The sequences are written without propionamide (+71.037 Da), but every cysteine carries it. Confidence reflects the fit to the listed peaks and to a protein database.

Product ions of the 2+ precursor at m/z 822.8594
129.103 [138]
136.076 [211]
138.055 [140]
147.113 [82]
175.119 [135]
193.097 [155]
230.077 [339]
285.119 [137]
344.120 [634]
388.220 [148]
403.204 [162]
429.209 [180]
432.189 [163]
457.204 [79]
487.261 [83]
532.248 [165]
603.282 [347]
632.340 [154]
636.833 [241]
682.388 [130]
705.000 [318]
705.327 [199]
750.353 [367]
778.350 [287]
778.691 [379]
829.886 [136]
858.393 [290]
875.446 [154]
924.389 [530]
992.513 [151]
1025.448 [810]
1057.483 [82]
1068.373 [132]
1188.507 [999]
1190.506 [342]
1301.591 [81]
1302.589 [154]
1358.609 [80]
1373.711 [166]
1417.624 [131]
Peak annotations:
- 175.119: y1+
- 403.204: y3+
- 532.248: y4+
- 603.282: y5+
- 750.353: y6+
- 924.389: y7+
- 1025.448: y8+
- 1188.507: y9+
- 1301.591: y10+
- 1358.609: y11+
- 230.077: b2+
- 344.120: b4+
- 457.204: b5+
- 429.209: a5+
- 136.076: imm. Y
Proposed peptides:
  NDGGIYTCFAENNR (0.99)
Mods: only the fixed ones
Calculated monoisotopic mass: 1643.6998 Da
Mass error: +2.7 ppm
Backbone bonds with an ion: 11 of 13
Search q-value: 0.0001
Source protein: Contactin-1 (CNTN1, Q12860)
Residues: 477-490
Measured neutral mass: 1643.704 Da
Residues the ladder does not order: N1-D2

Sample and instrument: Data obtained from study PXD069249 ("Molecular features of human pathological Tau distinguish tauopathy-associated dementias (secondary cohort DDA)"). Species: Homo sapiens. Recorded for this sample: material: brain tissue, Brodmann area 39; extract: sarkosyl-insoluble fraction; clinical group: progressive supranuclear palsy. Digestion enzyme: trypsin. Instrument used: Q Exactive HF. Fragmentation used: HCD.